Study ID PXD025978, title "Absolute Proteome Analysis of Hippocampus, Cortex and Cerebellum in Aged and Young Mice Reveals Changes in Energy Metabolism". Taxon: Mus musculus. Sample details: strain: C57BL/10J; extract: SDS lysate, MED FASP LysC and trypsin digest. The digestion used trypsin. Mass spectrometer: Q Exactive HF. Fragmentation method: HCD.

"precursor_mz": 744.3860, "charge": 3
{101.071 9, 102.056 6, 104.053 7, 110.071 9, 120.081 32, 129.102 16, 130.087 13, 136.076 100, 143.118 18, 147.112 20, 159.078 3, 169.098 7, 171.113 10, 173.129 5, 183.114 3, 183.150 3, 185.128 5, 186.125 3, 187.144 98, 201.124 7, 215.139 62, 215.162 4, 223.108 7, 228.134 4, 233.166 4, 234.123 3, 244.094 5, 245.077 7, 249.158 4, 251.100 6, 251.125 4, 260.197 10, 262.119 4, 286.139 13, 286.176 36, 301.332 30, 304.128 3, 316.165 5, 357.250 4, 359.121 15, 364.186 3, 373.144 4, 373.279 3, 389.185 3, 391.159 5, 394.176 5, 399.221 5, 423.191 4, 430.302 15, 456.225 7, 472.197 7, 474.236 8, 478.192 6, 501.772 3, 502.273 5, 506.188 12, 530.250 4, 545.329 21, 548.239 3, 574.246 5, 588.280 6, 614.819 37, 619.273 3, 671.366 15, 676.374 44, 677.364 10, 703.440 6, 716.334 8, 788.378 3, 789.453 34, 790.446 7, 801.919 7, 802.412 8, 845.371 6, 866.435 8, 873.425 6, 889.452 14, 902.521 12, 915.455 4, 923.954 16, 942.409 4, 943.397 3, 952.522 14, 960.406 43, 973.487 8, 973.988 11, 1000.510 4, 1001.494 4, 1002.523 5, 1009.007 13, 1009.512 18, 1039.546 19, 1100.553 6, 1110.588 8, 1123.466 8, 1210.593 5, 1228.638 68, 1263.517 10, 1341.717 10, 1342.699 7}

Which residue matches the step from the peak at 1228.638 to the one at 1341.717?
The gap is 113.079, which matches leucine or isoleucine (L/I), residue mass 113.084.

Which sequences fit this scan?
{"TLAVDENFLPELPREIGSCK": 0.99}

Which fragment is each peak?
{"147.112": "y1", "394.176": "y4", "889.452": "y8", "501.772": "y9^2", "1228.638": "y11", "614.819": "y11^2", "1341.717": "y12", "671.366": "y12^2", "801.919": "y14^2", "866.435": "y15^2", "923.954": "y16^2", "973.487": "y17^2", "1009.007": "y18^2", "215.139": "b2", "286.176": "b3", "1100.553": "b10", "1342.699": "b12", "129.102": "y1-H2O", "130.087": "y1-NH3", "619.273": "y6-NH3", "187.144": "a2", "286.139": "int AVD", "359.121": "int DEN", "391.159": "int ENF", "399.221": "int LAVD", "506.188": "int DENF", "102.056": "immonium E", "120.081": "immonium F", "973.988": "y17^2 iso1", "1009.512": "y18^2 iso1"}

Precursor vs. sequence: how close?
The deviation from the calculated m/z of 744.3841 is +2.6 ppm.

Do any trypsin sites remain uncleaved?
Yes: after R14 (1 in all).

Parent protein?
Leucine-rich repeat-containing protein 7 (Lrrc7, Q80TE7), residues 326 to 345.